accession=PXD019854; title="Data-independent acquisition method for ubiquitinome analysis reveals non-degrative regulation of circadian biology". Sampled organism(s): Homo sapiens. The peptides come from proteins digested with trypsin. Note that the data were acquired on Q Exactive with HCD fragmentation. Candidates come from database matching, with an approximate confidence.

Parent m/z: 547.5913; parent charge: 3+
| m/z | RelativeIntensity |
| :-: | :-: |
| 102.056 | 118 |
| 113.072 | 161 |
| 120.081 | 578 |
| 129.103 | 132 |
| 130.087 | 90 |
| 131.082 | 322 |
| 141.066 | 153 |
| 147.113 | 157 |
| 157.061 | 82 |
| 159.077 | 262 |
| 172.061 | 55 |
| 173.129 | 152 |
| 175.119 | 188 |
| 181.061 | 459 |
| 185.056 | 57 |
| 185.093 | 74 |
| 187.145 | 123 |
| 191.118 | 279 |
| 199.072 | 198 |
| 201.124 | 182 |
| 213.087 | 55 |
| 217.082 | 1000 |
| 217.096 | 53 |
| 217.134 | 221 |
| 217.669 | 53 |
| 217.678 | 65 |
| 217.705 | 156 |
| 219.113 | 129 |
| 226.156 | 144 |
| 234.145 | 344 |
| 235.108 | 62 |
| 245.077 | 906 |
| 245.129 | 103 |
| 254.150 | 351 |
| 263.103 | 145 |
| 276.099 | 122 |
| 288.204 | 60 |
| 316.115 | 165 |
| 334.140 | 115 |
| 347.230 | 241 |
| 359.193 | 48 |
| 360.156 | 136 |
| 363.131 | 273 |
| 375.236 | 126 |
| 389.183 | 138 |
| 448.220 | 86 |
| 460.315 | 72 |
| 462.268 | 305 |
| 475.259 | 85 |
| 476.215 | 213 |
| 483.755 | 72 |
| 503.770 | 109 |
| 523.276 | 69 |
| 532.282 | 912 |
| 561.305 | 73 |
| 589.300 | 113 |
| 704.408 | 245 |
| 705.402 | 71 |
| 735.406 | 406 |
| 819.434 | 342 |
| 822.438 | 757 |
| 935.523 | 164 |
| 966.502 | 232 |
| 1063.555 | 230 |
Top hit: DEAFDPFDK[+114.0429]SSLR (confidence 99%)
Mass error: +2.6 ppm; Explained intensity: 43%; Bonds covered: 10 of 12; Order not shown by the fragments: D1-E2, F4-D5
Peak annotations: 102.056 immonium E; 120.081 immonium F; 175.119 y1; 217.082 a2; 245.077 b2; 288.204 y2; 316.115 b3; 334.140 internal AFD; 360.156 internal FDP; 375.236 y3; 462.268 y4; 483.755 y7++; 523.276 y8-H2O++; 532.282 y8++; 704.408 y5; 819.434 y6; 966.502 y7; 1063.555 y8